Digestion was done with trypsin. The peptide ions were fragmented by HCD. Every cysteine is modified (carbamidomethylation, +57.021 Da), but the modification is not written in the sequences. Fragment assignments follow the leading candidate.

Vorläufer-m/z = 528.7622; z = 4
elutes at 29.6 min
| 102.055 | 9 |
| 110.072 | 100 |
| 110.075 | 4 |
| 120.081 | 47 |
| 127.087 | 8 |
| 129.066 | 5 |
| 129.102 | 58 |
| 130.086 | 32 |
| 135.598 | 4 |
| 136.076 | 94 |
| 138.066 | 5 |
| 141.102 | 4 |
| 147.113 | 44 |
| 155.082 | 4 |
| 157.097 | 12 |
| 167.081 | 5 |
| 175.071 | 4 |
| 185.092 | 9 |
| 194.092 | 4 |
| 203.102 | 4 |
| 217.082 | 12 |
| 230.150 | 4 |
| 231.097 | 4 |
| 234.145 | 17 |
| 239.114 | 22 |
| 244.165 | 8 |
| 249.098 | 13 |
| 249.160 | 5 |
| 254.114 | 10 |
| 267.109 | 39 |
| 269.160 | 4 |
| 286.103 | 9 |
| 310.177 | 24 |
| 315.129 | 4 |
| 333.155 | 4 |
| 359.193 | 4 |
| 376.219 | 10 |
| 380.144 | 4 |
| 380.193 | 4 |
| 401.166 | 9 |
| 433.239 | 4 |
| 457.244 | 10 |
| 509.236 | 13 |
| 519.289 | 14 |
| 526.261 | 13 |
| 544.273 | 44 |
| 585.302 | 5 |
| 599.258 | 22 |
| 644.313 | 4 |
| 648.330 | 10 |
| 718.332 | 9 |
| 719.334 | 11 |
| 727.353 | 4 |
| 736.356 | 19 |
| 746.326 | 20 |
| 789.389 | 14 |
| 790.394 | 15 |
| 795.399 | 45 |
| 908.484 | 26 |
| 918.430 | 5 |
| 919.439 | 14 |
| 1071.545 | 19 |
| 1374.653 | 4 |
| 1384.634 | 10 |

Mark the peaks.
y1 +K at 147.113 | y2 +S at 234.145 | y4 +RE at 519.289 | y5 +E at 648.330 | y6 +F at 795.399 | y7 +I at 908.484 | y8 +Y at 1071.545 | y10²⁺ +SE at 644.313 | y11 +S at 1374.653 | y12²⁺ +P at 736.356 | b2 +KT at 230.150 | b3 +E at 359.193 | b5 +QG at 544.273 | y1-H2O at 129.102 | y1-NH3 at 130.086 | y12-H2O²⁺ at 727.353 | b5-H2O at 526.261 | internal-GP-CO at 127.087 | internal-GP at 155.082 | internal-PS-CO at 157.097 | internal-PS-H2O at 167.081 | internal-SS at 175.071 | internal-PS at 185.092 | internal-TE-CO at 203.102 | internal-SE at 217.082 | internal-TE at 231.097 | internal-EQG at 315.129 | internal-SEY at 380.144 | internal-QGPP at 380.193 | internal-PSSE at 401.166 | immonium E at 102.055 | immonium F at 120.081 | immonium Y at 136.076

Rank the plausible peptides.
{"KTEQGPPSSEYIFERESK": "99%"}
Likely co-fragmented peptide: HEGFGAFYK/2 at m/z 528.25, with b2 at 267.109 | y2 at 310.177 | y3 at 457.244 | y5 at 585.302 | b6 at 599.258 | b7 at 746.326 | y7 at 789.389 | y8 at 918.430